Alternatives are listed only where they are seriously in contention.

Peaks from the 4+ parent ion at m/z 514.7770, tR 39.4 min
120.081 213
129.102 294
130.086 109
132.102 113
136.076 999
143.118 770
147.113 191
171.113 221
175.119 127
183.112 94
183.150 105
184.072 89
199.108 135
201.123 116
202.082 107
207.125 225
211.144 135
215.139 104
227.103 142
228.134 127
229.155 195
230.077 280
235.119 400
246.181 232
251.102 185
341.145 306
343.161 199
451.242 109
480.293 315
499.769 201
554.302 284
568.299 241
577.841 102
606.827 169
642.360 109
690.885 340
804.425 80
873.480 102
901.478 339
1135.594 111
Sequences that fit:
#1 GLINDYPEYERLLPHVK (high)
PTMs: none
Molecular formula: C95H146N24O27
Calculated mass: 2055.0789 Da
Precursor error: -0.0 ppm
Bonds covered: 7 of 16
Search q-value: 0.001
Observed mass: 2055.079 Da
Residues whose order the peaks leave open: G1-L2, I3-Y6, Y9-L13, P14-H15
Peak labels:
129.102 y1-H2O
130.086 y1-NH3
136.076 imm Y
143.118 a2
147.113 y1
171.113 b2
183.150 int. LP-CO
199.108 int. PE-CO
202.082 int. ND-CO
207.125 int. PH-CO
211.144 int. LP
227.103 int. PE
228.134 int. IN
229.155 y2-NH3
230.077 int. ND
235.119 int. PH
246.181 y2
343.161 int. IND
480.293 y4
577.841 y9 2+
642.360 y10 2+
690.885 y11 2+

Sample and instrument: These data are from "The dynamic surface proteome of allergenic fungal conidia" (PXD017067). Recorded for this sample: organism: Alternaria alternata; material: resting conidia. Digestion: trypsin. MS used: Q Exactive.